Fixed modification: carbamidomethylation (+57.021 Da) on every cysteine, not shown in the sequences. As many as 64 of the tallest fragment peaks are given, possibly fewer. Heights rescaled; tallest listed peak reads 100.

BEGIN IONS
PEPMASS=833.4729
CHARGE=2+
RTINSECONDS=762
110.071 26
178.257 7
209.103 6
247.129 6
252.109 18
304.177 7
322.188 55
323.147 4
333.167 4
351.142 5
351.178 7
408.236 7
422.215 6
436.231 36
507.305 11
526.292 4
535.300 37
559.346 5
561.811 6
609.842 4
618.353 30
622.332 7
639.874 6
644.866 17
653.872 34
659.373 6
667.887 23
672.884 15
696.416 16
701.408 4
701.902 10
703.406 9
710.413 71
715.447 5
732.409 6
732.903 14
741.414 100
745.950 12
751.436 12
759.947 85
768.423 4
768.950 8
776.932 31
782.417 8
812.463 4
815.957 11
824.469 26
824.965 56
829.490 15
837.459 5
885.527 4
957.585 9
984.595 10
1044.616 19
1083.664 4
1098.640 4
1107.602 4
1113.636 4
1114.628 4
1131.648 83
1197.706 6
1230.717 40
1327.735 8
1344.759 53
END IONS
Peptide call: IAHNVSSKNRKAIVE
ID confidence: 0.99
Mods: none
Elemental formula: C71H124N24O22
Explained intensity: 87%
Bonds covered: 14 of 14
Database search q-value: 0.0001
Species: Homo sapiens
Measured neutral mass: 1664.931 Da
Peaks accounted for: 741.414 -> y13++ | 759.947 -> b14++ | 1131.648 -> y10 | 710.413 -> b13++ | 824.965 -> precursor-NH3++ | 322.188 -> b3 | 1344.759 -> y12 | 1230.717 -> y11 | 535.300 -> b5 | 436.231 -> b4 | 653.872 -> b12++ | 776.932 -> y14++ | 618.353 -> b11++ | 824.469 -> precursor-H2O++ | 110.071 -> imm. H | 1044.616 -> y9 | 252.109 -> int. HN | 644.866 -> b12-H2O++ | 672.884 -> y12++ | 829.490 -> y7 | 732.903 -> y13-NH3++ | 751.436 -> b14-NH3++ | 507.305 -> a5 | 701.902 -> b13-NH3++ | 957.585 -> y8 | 1327.735 -> y12-NH3 | 304.177 -> b3-H2O | 408.236 -> a4 | 351.178 -> int. HNV | 622.332 -> b6 | 732.409 -> y13-H2O++ | 422.215 -> int. AHNV | 247.129 -> y2 | 209.103 -> int. AH | 715.447 -> y6 | 837.459 -> b8 | 559.346 -> y5 | 701.408 -> b13-H2O++ | 768.423 -> y14-NH3++ | 1114.628 -> y10-NH3 | 609.842 -> b11-NH3++ | 1107.602 -> b10 | 323.147 -> int. AHN | 1113.636 -> y10-H2O | 812.463 -> y7-NH3

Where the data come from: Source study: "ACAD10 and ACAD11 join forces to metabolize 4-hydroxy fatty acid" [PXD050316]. The sample is from Homo sapiens. Experimental condition: material: cell lysate affinity pull-down; extract: anti-HA pull-down. The sample was digested using Glu-C. These are HCD spectra acquired on Orbitrap Fusion Lumos.